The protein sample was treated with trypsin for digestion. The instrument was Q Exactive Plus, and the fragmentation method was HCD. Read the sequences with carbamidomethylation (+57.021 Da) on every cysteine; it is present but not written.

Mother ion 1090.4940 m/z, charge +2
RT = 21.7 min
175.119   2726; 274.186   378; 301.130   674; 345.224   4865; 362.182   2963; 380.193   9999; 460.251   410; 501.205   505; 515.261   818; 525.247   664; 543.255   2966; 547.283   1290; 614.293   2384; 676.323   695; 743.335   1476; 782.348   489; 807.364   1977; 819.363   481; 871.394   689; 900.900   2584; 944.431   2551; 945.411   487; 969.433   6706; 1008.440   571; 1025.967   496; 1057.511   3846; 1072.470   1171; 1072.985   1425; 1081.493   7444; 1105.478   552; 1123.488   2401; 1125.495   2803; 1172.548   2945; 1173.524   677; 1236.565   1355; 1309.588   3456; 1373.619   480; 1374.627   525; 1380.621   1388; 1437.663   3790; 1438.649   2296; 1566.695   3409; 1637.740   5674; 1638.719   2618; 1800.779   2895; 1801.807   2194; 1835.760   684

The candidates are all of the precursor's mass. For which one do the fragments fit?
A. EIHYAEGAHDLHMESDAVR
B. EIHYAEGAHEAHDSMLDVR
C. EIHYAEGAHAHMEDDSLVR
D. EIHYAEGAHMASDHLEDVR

The answer is A.

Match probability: 99%
Fragment assignments: 175.12 (y1), 274.19 (y2), 301.13 (HY internal), 345.22 (y3), 362.18 (b3-18), 380.19 (b3), 460.25 (y4), 515.26 (a4), 525.25 (b4-18), 543.26 (b4), 547.28 (y5), 614.29 (b5), 676.32 (y6), 743.34 (b6), 782.35 (b7-18), 807.36 (y7), 819.36 (y15^2), 871.39 (b8), 900.90 (y16^2), 944.43 (y8), 969.43 (y17^2), 1008.44 (b9), 1025.97 (y18^2), 1057.51 (y9), 1081.49 (parent-18^2), 1105.48 (b10-18), 1123.49 (b10), 1172.55 (y10), 1236.57 (b11), 1309.59 (y11), 1373.62 (b12), 1374.63 (b12 iso1), 1380.62 (y12), 1437.66 (y13), 1566.70 (y14), 1637.74 (y15), 1800.78 (y16), 1835.76 (b16)